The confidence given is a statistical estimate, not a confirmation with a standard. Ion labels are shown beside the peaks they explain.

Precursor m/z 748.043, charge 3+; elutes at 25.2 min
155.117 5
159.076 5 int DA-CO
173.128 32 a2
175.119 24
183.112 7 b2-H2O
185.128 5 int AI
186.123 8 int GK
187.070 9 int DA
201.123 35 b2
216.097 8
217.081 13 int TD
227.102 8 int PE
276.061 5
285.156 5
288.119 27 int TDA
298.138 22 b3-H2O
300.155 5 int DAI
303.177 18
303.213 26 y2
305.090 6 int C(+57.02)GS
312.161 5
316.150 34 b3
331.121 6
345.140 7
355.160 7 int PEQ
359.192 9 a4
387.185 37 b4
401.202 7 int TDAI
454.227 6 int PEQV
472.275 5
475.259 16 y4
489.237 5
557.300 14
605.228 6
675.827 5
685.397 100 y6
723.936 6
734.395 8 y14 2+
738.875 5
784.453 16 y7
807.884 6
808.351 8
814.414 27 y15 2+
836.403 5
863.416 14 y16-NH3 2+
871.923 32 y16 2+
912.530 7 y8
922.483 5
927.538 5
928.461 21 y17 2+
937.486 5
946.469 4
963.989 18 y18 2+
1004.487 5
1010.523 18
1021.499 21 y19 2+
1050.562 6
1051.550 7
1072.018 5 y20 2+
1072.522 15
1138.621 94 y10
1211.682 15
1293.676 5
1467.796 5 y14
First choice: VTDAIDC(+57.02)GSGKPEQVPLGDRK
Confidence: 99%
Competing matches: none
Modifications: carbamidomethylation on C7
Chemical formula: C93H156N28O34S
Explained intensity: 74%
Protein: Cation-transporting P-type ATPase N-terminal domain-containing protein (PHATRDRAFT_23629, B7GCD8)
Location: 207-227
Organism: Phaeodactylum tricornutum
Observed mass: 2241.107 Da
Order taken from the database: G8-K11, P12-E13, P16-L17, G18-D19, R20-K21

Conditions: Material from Phaeodactylum tricornutum was analysed. Cells grown in Mf medium, then 3 days iron-deficient ± 1 µM Ga(III)-DFCH; sonication with digitonin, acetone precipitation, trypsin digestion, ZipTip desalting; nanoLC C18 50 cm, 2 h gradient, Q Exactive Plus, HCD Top20 DDA. Sample conditions: material: cells. Digest: trypsin. Source instrument: Q Exactive Plus.